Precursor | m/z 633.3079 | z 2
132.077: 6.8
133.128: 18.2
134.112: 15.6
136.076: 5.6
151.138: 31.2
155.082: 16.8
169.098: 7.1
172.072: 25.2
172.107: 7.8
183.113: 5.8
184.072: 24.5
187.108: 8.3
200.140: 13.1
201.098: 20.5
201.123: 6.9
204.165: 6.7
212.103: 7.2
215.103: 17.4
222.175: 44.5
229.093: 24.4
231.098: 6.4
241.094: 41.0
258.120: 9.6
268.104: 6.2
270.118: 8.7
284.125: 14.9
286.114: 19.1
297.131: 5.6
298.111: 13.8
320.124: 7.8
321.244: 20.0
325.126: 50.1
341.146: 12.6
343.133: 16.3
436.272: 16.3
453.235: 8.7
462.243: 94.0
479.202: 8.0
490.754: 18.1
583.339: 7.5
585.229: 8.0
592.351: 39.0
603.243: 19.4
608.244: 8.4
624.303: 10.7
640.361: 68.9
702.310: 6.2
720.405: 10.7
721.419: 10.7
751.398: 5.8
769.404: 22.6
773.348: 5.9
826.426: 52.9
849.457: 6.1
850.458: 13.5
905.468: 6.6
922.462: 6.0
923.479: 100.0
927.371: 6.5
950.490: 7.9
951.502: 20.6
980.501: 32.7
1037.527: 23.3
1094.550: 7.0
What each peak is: {"y1 +K[+4.0251]": 151.138, "y2 +A": 222.175, "y3 +V": 321.244, "y4 +D": 436.272, "y5 +F": 583.339, "y6 +G": 640.361, "y7 +E": 769.404, "y8 +G": 826.426, "y9 +P": 923.479, "y9(2+)": 462.243, "y10 +G": 980.501, "y10(2+)": 490.754, "y11 +G": 1037.527, "y12 +G": 1094.550, "b3 +GGG": 172.072, "b4 +G": 229.093, "b5 +G": 286.114, "b6 +G": 343.133, "y1-H2O": 133.128, "y1-NH3": 134.112, "y2-H2O": 204.165, "y7-H2O": 751.398, "y9-H2O": 905.468, "y9-H2O(2+)": 453.235, "b5-H2O": 268.104, "b6-H2O": 325.126, "b8-H2O": 479.202, "b9-H2O": 608.244, "a4": 201.098, "a5": 258.120, "precursor-H2O(2+)": 624.303, "GP internal": 155.082, "DV-CO internal": 187.108, "GGP internal": 212.103, "DV internal": 215.103, "PGE internal": 284.125, "GFD internal": 320.124, "GPGE internal": 341.146, "PGEGFD internal": 603.243}
Best hit: GGGGGGPGEGFDVAK[+4.0251]
Chance of being right: 0.99
Runners-up: n/a
PTMs: a SILAC label on K15
Molecular formula: C53H76[2H]4N16O20
Calculated mass: 1264.5986 Da
Error: +2.1 ppm
Bond coverage: 12 of 14
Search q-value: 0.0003
Taxon: Homo sapiens

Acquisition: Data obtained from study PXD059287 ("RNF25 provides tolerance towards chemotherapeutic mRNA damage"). The sample was obtained from Homo sapiens. Proteins were cut into peptides with trypsin. Run on Q Exactive Plus, fragmented with HCD.